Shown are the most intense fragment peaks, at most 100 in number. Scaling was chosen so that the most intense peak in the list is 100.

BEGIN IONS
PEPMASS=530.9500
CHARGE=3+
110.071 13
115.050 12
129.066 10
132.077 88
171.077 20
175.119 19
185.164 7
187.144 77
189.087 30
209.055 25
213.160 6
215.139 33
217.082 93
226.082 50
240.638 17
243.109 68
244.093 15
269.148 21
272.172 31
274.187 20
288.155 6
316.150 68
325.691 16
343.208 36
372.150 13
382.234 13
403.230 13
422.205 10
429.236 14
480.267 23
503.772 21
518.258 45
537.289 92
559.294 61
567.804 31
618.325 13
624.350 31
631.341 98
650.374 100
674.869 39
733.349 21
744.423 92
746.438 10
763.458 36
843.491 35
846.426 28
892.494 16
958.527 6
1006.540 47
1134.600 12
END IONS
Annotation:
  175.119 y1 +R
  272.172 y2 +P
  343.208 y3 +A
  480.267 y4 +H
  240.638 y4++
  537.289 y5 +G
  269.148 y5++
  650.374 y6 +L
  325.691 y6++
  763.458 y7 +I
  382.234 y7++
  892.494 y8 +E
  1006.540 y9 +N
  503.772 y9++
  1134.600 y10 +Q
  567.804 y10++
  624.350 y11++ +L
  674.869 y12++ +T
  243.109 b2 +NQ
  746.438 y7-NH3
  559.294 y10-NH3++
  226.082 b2-NH3
  187.144 TL-CO internal
  215.139 TL internal
  244.093 NE internal
  372.150 QNE internal
  110.071 imm(H)
Match: NQTLQNEILGHAPR, probability 99%
Precursor error: +0.5 ppm
Intensity explained: 55%
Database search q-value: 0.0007
Protein match: Spectrin beta chain, erythrocytic (Sptb, P15508)
Protein positions: 1512-1525
Taxon: Mus musculus

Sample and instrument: Sample organism: Mus musculus. Recorded for this sample: material: brain. Cleaved with trypsin. MS used: Q Exactive.